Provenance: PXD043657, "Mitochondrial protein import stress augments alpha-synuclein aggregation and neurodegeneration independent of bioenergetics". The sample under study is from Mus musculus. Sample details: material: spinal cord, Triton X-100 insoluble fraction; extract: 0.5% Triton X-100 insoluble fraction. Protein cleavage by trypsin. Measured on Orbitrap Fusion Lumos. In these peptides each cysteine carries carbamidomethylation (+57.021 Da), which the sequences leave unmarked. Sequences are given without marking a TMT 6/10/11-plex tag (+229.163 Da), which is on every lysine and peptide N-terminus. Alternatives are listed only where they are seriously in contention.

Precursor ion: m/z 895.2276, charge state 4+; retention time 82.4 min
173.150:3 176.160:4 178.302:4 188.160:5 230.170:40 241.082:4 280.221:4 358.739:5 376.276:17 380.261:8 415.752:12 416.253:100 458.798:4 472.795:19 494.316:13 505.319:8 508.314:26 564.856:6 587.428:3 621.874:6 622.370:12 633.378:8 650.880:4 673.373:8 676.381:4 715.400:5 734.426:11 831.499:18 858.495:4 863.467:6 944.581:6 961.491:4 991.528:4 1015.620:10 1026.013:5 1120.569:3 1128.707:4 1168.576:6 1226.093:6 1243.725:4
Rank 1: KEDIAINGEVEGKEEEEQETQEK (prob. 0.99)
Modified residues: only the fixed ones
Molecular formula: C141[13C]16H257N33[15N]4O56
Theoretical neutral mass: 3576.8818 Da
Matched intensity: 77%
From protein: Neurofilament medium polypeptide (Nefm, P08553)
Residues: 729-751
Fragment assignments: 230.17 = intact tag | 358.74 = b(2)^2+ | 376.28 = y(1) | 416.25 = b(3)^2+ | 472.80 = b(4)^2+ | 505.32 = y(2) | 508.31 = b(5)^2+ | 564.86 = b(6)^2+ | 587.43 = b(1) | 621.87 = b(7)^2+ | 633.38 = y(3) | 673.37 = int EGKE | 734.43 = y(4) | 831.50 = b(3) | 863.47 = y(5) | 944.58 = b(4) | 961.49 = y(12)^2+ | 991.53 = y(6) | 1015.62 = b(5) | 1026.01 = y(13)^2+ | 1120.57 = y(7) | 1128.71 = b(6) | 1168.58 = y(16)^2+